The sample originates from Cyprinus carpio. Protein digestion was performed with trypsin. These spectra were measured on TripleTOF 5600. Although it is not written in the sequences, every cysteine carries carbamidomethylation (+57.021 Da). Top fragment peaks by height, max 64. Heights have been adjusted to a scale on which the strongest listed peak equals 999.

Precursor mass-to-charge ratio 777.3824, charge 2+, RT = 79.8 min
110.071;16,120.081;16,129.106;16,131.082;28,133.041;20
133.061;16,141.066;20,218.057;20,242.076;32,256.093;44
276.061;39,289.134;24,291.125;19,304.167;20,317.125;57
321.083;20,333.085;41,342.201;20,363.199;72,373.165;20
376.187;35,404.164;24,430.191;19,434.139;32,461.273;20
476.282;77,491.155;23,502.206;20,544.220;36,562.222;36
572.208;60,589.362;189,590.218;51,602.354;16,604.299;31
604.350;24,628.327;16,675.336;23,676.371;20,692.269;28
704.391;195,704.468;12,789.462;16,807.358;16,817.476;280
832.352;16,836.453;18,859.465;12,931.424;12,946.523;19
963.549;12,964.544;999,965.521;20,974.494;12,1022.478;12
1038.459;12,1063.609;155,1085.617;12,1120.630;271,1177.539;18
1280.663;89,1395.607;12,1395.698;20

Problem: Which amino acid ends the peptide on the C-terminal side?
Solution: R, that is, arginine.

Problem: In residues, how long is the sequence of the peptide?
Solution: A total of 14 residues.

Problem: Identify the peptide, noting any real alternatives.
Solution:
1. GTDCGVFIDILTSR | near certain

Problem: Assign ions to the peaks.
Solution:
120.081	Imm-F
131.082	a2
133.041	Imm-C(cam)
141.066	b2-H2O
218.057	internal CG
256.093	b3-H2O
304.167	internal GVF
317.125	internal CGV
333.085	internal DCG
342.201	internal IDI
363.199	y3
376.187	internal FID
434.139	b4
476.282	y4
491.155	b5
572.208	b6-H2O
589.362	y5
590.218	b6
704.391	y6
817.476	y7
832.352	b8-H2O
946.523	y8-H2O
964.544	y8
1063.609	y9
1120.630	y10
1280.663	y11
1395.698	y12